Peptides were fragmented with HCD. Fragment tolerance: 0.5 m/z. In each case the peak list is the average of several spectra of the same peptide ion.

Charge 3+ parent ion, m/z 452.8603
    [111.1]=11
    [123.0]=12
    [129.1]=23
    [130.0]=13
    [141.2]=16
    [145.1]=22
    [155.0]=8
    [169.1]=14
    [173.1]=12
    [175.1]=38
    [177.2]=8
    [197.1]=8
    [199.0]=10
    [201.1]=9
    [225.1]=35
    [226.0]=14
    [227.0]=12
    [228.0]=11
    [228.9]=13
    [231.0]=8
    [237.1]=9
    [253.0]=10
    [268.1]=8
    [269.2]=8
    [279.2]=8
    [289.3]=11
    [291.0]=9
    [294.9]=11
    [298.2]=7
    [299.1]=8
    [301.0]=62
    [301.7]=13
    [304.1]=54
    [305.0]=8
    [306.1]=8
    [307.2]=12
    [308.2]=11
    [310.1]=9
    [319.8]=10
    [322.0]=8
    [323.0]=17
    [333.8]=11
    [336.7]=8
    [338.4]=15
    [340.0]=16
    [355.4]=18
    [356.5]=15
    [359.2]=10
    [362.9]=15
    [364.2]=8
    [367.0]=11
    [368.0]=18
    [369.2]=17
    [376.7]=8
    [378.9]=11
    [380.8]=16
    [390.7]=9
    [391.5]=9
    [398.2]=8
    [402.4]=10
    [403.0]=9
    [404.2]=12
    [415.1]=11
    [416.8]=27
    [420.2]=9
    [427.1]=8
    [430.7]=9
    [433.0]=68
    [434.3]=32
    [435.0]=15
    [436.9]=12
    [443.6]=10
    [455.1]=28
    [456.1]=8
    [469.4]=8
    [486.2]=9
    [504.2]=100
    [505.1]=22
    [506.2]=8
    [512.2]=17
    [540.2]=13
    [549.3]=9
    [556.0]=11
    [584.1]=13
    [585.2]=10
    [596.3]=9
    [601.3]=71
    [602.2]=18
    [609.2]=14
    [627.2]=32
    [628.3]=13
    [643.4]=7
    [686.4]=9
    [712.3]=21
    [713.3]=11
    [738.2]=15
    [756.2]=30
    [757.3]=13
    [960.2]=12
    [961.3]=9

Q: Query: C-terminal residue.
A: Arginine, R.

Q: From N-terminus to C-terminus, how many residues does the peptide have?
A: 12 residues long.

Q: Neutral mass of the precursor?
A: The m/z less the proton mass (1.00728), all multiplied by 3, is 1355.559 Da.

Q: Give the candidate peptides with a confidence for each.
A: ATSHDDEPAEER - 0.99

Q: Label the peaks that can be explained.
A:
m/z 155.0: b2-H2O
m/z 173.1: b2
m/z 175.1: y1
m/z 199.0: b4++
m/z 301.0: y5++
m/z 304.1: y2
m/z 378.9: b7++
m/z 415.1: y3-H2O
m/z 427.1: b8++
m/z 433.0: y3
m/z 486.2: y4-H2O
m/z 504.2: y4
m/z 505.1: y4 13C
m/z 512.2: b5
m/z 549.3: y9++
m/z 601.3: y5
m/z 602.2: y5 13C
m/z 609.2: b6-H2O
m/z 627.2: b6
m/z 628.3: b6 13C
m/z 643.4: y11++
m/z 738.2: b7-H2O
m/z 756.2: b7
m/z 757.3: b7 13C

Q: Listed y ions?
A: y1, y2, y3, y4, y5, y9 and y11.

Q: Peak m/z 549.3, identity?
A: m/z 549.3, ion y9++, the last 9 residues (HDDEPAEER), charge 2+.